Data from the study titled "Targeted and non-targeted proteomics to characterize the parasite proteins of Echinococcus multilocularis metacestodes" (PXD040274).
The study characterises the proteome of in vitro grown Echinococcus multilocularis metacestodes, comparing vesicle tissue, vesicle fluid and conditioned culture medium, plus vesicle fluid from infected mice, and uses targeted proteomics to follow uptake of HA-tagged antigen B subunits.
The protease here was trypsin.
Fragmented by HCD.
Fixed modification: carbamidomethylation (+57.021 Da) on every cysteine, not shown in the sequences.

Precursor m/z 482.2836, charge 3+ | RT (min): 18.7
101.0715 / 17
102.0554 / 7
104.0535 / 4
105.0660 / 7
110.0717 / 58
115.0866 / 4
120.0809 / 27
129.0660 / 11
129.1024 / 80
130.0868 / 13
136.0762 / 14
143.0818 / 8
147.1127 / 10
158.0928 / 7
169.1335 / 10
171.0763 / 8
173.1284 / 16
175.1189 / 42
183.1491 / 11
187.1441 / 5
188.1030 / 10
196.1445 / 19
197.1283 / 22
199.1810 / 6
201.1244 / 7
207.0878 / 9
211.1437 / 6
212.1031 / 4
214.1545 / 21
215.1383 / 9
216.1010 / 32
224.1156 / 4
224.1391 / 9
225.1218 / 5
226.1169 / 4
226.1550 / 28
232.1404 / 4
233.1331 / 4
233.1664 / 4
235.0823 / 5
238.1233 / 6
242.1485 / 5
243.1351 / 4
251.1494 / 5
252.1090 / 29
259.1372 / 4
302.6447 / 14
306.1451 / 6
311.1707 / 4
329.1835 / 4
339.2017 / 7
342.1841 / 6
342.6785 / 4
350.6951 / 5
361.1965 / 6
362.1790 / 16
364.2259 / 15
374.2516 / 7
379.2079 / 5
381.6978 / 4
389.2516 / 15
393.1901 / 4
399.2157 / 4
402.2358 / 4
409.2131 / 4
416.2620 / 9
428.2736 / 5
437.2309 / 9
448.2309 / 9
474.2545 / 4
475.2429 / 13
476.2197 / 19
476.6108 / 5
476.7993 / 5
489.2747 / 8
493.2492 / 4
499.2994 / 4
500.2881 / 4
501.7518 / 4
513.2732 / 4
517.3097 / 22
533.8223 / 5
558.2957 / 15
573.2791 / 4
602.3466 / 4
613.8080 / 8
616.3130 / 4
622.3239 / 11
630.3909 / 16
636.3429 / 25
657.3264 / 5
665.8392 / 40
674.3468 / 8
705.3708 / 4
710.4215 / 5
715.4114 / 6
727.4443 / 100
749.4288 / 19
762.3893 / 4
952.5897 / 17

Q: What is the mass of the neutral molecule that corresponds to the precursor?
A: 1443.829 Da; that is (m/z − 1.00728) times 3.

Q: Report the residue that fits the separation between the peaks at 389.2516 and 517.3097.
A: Observed 128.0581, residue mass 128.0586, matched to glutamine (Q).

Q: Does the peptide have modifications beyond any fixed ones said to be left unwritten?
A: No, none.

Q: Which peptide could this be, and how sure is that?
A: QIHNPKPLQITR (0.99)

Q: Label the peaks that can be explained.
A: 101.0715 a1, 110.0717 imm H, 158.0928 y1-NH3, 175.1189 y1, 214.1545 a2, 224.1391 b2-H2O, 225.1218 b2-NH3, 238.1233 b4-H2O²⁺, 242.1485 b2, 259.1372 y2-NH3, 339.2017 internal PLQ, 350.6951 b6-H2O²⁺, 361.1965 b3-H2O, 362.1790 b3-NH3, 364.2259 y6²⁺, 379.2079 b3, 389.2516 y3, 428.2736 y7²⁺, 475.2429 b4-H2O, 476.2197 b4-NH3, 476.6108 parent-NH3³⁺, 476.7993 y8²⁺, 493.2492 b4, 499.2994 y4-H2O, 500.2881 y4-NH3, 517.3097 y4, 533.8223 y9²⁺, 573.2791 b5-NH3, 602.3466 y10²⁺, 630.3909 y5, 710.4215 y6-NH3, 727.4443 y6, 952.5897 y8
Probable second peptide in the scan: NTLFDAKR [z=2] - 329.1835 b3, 374.2516 y3, 489.2747 y4, 636.3429 y5, 749.4288 y6